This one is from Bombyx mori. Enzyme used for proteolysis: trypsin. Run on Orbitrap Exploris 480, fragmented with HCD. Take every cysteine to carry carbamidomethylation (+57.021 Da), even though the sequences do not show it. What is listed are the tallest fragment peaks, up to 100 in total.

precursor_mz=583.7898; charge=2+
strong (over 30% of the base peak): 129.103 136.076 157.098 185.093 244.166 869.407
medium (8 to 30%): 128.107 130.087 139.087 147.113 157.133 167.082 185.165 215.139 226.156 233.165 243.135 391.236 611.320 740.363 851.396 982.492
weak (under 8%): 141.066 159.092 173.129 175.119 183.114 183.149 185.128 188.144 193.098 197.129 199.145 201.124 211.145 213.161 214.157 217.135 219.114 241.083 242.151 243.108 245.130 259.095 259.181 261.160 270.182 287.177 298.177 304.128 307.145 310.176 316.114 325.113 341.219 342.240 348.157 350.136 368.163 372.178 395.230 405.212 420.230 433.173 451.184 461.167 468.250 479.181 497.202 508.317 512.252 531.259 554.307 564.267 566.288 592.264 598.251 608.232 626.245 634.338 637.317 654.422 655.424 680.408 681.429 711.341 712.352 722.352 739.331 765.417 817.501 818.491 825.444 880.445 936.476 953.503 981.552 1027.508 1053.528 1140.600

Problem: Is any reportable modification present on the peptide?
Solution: Yes, list acetylation on the N-terminus.

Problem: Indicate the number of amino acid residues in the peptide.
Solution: Residue count: 10.

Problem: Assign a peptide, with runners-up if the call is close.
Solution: [Acetyl]-AAIEEGYFPK - 0.85

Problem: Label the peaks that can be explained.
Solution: y1-H2O+ (129.103), y1-NH3+ (130.087), immonium Y (136.076), y1+ (147.113), a2+ (157.098), int. AI-CO (157.133), b2-H2O+ (167.082), b2+ (185.093), int. AI (185.128), int. IE-CO (215.139), int. FP-CO (217.135), y2-H2O+ (226.156), int. EE-H2O (241.083), int. IE (243.135), y2+ (244.166), int. FP (245.130), int. EE (259.095), a3+ (270.182), b3+ (298.177), int. EEG (316.114), int. EGY (350.136), int. GYF (368.163), int. IEE (372.178), y3+ (391.236), int. EEGY (479.181), int. EGYF (497.202), y5+ (611.320), y6-H2O+ (722.352), y6+ (740.363), y7-H2O+ (851.396), y7+ (869.407), y8+ (982.492), y9+ (1053.528)